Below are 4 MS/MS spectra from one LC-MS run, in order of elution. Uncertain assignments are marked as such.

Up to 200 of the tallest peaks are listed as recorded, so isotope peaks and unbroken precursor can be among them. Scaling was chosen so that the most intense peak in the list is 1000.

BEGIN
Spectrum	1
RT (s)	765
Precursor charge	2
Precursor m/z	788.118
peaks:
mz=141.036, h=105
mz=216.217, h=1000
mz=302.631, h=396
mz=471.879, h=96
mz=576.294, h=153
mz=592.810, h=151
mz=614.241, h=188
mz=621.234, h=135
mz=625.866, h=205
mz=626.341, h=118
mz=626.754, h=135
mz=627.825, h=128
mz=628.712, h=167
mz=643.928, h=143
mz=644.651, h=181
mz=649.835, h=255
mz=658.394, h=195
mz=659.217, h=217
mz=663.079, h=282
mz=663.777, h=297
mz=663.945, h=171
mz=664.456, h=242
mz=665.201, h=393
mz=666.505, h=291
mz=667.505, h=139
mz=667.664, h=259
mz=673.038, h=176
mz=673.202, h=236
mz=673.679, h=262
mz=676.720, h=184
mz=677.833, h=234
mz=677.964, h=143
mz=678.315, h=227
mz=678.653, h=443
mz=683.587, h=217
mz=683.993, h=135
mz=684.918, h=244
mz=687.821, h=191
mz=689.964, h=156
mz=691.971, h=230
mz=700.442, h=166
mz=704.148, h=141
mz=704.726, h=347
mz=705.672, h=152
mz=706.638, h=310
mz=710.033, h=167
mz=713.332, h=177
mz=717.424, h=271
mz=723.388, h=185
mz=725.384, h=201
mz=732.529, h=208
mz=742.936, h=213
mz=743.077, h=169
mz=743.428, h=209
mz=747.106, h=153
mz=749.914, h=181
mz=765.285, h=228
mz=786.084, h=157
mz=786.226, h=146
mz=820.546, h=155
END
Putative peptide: unknown

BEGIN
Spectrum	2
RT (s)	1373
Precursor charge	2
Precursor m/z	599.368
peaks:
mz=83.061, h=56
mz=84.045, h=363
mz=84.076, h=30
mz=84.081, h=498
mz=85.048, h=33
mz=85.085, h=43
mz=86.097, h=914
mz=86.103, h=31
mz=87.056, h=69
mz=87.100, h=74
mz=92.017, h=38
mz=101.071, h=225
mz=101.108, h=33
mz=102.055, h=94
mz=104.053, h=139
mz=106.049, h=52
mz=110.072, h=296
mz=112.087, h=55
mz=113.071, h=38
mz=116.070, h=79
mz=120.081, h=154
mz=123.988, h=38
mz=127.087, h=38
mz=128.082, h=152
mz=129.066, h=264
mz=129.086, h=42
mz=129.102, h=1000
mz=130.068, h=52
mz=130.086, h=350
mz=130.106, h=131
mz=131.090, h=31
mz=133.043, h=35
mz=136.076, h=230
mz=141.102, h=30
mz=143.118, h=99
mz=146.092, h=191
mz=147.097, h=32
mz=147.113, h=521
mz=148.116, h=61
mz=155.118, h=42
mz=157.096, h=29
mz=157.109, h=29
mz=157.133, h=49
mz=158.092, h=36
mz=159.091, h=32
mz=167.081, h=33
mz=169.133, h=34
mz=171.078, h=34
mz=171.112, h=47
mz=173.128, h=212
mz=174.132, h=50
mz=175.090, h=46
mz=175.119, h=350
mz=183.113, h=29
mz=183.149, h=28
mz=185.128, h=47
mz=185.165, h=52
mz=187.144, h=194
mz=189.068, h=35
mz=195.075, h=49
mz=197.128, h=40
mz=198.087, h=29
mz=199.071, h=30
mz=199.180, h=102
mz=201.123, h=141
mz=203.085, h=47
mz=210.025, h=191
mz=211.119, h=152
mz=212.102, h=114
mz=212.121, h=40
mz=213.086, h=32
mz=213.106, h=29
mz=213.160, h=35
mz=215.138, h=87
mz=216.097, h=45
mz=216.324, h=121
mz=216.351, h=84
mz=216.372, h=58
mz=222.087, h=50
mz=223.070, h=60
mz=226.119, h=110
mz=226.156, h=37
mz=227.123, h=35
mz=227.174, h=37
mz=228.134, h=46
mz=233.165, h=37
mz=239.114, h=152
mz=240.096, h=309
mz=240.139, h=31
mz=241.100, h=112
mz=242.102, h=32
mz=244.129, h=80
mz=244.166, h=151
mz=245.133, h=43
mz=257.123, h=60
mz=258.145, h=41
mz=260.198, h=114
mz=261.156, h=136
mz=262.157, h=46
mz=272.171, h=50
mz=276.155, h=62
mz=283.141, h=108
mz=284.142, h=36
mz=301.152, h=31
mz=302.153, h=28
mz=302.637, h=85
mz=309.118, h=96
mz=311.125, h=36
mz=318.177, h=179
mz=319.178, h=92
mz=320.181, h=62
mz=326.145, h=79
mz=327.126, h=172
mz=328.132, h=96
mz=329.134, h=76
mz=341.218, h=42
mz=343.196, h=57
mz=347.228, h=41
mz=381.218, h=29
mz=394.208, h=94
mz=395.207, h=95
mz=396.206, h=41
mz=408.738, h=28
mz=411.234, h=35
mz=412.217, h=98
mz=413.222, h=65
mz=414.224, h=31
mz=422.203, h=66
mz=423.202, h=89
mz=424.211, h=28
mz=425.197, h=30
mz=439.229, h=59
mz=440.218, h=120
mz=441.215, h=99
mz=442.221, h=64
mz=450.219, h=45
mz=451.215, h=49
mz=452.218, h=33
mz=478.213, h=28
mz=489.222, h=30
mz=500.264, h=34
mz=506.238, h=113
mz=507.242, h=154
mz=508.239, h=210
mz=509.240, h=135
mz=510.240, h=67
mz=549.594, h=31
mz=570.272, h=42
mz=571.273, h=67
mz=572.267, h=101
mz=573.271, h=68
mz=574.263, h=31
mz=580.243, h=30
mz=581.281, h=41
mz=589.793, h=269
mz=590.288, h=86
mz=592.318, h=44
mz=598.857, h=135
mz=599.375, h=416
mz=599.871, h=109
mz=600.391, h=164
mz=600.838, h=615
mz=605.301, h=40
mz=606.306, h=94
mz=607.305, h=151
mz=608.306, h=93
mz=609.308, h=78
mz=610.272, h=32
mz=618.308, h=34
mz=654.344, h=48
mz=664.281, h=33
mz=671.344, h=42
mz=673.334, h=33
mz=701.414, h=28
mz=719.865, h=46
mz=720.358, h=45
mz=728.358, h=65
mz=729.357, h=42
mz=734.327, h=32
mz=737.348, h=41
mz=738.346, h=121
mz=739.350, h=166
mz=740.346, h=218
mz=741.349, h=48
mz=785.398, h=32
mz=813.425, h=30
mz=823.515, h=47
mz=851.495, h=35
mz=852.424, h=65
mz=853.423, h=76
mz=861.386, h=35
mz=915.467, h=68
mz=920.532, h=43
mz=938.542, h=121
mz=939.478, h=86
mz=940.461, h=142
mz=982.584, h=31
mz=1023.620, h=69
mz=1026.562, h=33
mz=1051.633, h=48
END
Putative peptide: LLNRPSVASLK - 30%
Fragment assignments: 84.081 (imm K-NH3), 85.085 (imm K-NH3 13C), 86.097 (imm L/I), 87.056 (imm N), 87.100 (imm L/I 13C), 101.108 (imm K), 112.087 (imm R-NH3), 129.102 (y(1)-H2O), 130.086 (y(1)-NH3), 130.106 (y(1)-H2O 13C), 131.090 (y(1)-NH3 13C), 147.113 (y(1)), 148.116 (y(1) 13C), 199.180 (a(2)), 227.174 (b(2)), 260.198 (y(2)), 341.218 (b(3)), 347.228 (y(3)), 701.414 (y(7)), 823.515 (a(8)), 851.495 (b(8)), 920.532 (b(9)-H2O), 938.542 (b(9)), 1051.633 (b(10))

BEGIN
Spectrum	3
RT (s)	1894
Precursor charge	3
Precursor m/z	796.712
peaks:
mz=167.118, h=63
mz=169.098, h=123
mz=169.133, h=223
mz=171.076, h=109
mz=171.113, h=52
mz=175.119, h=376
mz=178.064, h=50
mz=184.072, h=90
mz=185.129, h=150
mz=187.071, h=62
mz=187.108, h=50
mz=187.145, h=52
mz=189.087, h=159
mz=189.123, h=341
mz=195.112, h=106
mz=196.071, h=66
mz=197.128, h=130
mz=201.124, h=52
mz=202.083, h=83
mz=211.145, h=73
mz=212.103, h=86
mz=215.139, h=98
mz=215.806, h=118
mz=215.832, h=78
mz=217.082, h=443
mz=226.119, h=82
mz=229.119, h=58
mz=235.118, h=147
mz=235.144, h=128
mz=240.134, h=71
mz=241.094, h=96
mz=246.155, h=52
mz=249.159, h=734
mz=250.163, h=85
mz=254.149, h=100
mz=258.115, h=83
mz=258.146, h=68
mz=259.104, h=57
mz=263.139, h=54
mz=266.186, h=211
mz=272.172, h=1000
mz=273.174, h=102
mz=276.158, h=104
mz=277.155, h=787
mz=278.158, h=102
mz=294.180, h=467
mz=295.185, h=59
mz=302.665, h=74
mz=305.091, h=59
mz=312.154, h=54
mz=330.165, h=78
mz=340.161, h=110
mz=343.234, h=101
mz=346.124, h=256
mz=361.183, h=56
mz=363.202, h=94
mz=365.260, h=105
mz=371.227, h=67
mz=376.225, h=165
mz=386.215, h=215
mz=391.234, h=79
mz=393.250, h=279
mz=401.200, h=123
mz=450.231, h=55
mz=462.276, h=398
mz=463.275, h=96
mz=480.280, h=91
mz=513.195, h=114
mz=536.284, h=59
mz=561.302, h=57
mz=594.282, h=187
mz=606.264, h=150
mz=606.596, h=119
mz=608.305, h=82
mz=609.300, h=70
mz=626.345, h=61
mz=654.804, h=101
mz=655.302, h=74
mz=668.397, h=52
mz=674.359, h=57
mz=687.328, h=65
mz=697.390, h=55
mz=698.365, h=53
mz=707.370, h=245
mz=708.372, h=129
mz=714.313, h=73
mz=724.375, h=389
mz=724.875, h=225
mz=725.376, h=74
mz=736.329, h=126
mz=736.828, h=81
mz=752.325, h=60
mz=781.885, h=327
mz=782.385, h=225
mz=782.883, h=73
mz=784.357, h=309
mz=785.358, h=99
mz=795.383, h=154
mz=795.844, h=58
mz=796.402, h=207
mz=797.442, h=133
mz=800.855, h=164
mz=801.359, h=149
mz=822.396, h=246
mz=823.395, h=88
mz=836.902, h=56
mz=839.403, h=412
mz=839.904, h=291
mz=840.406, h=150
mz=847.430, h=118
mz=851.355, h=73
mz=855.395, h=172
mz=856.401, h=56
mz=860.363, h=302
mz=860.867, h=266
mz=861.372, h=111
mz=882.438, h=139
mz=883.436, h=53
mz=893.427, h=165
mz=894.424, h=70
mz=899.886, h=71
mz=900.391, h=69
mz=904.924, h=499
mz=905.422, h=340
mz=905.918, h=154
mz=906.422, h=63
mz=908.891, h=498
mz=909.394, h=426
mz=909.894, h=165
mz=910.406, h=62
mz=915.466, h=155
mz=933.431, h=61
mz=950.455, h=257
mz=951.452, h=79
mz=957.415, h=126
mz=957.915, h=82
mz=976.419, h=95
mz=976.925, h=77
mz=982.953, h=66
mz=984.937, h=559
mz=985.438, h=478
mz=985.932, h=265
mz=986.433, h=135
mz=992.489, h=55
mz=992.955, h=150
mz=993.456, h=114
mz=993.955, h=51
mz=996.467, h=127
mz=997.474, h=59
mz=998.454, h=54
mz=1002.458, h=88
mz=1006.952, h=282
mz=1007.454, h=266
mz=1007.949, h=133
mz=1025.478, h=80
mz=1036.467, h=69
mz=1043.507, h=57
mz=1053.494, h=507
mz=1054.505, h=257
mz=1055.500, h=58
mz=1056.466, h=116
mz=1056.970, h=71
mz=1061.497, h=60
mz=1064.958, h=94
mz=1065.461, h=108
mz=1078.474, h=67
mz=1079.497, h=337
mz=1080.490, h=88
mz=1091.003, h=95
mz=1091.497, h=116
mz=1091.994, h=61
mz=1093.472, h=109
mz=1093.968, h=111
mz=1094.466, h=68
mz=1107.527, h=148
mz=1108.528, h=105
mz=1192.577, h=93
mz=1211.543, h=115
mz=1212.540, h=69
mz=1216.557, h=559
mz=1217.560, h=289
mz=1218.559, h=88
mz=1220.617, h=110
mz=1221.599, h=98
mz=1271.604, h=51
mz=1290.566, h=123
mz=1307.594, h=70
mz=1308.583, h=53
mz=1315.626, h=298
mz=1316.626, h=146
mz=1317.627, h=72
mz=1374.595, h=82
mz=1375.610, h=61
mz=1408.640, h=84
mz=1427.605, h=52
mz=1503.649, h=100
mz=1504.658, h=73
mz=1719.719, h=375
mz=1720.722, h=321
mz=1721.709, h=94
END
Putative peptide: unknown
Some peaks fit a peptide that may have been co-isolated: ALTDLEQDLGSSSTR (2+, m/z 796.89): 175.119 (y(1)), 185.129 (b(2)), 401.200 (b(4)), 450.231 (y(4)), 594.282 (y(6)), 707.370 (y(7)), 822.396 (y(8)), 950.455 (y(9)), 1079.497 (y(10)), 1192.577 (y(11))

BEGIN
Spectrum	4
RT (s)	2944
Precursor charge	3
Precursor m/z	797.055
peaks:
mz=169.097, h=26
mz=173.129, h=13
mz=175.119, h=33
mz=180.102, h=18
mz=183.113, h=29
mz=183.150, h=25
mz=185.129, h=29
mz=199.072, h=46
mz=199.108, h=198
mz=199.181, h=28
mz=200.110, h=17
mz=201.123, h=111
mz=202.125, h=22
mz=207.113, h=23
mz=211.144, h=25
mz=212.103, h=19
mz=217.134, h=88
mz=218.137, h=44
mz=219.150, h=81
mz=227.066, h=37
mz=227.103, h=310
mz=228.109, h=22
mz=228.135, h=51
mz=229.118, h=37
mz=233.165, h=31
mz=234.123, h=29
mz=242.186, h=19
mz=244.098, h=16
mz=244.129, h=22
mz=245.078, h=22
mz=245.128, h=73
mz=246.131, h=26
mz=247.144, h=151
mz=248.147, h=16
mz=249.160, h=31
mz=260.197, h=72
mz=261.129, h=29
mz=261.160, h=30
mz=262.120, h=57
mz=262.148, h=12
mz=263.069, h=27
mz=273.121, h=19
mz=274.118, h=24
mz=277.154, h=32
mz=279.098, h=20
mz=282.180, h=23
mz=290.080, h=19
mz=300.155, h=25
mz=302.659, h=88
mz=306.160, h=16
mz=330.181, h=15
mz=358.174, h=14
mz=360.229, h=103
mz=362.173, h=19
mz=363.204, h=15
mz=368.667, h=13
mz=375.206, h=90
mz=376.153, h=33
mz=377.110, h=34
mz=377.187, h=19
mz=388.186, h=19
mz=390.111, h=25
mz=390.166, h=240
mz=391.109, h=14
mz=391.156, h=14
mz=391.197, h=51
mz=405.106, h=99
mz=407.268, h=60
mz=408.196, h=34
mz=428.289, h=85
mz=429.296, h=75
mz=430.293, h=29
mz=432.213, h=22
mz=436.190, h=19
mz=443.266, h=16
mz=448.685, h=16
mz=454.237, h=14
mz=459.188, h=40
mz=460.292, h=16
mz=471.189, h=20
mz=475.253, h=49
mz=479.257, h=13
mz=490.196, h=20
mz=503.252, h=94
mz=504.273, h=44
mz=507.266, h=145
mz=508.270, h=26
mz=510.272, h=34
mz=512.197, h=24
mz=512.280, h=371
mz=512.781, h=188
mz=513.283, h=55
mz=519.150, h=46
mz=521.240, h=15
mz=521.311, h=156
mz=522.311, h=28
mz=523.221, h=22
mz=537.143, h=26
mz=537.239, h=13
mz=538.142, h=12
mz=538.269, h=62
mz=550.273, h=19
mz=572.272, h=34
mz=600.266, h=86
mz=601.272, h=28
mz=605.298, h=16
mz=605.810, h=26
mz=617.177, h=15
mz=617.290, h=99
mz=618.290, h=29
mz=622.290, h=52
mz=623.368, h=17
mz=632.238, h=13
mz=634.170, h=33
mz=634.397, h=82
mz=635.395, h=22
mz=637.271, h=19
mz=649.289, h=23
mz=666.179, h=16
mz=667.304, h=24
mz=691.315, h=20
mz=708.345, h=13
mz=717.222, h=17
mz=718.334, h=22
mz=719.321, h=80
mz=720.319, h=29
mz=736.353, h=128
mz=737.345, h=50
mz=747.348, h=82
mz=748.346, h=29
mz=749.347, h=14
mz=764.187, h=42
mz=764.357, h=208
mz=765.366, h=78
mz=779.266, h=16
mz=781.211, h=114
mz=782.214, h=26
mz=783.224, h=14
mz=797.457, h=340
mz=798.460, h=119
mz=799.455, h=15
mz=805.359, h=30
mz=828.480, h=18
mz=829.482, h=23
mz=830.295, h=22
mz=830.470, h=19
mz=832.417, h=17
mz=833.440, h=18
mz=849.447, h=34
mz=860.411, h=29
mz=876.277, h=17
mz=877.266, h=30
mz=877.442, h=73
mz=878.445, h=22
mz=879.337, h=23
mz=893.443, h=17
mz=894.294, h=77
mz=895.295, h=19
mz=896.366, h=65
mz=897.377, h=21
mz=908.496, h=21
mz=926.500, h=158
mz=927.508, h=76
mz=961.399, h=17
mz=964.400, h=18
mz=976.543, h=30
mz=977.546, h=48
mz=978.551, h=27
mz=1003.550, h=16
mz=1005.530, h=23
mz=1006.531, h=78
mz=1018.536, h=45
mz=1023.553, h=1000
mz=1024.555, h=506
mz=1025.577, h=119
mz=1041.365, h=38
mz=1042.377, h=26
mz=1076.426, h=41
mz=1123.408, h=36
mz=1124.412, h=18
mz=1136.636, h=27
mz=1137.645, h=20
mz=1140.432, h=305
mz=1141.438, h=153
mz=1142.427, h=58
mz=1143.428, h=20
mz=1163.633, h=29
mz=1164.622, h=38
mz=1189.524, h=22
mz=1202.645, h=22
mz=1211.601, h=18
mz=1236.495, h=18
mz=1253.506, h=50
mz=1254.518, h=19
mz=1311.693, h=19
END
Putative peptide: unidentified

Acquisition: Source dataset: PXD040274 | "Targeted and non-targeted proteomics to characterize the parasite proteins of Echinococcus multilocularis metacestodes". The sample originates from Echinococcus multilocularis. The proteins were cleaved with trypsin. Fragmented by HCD.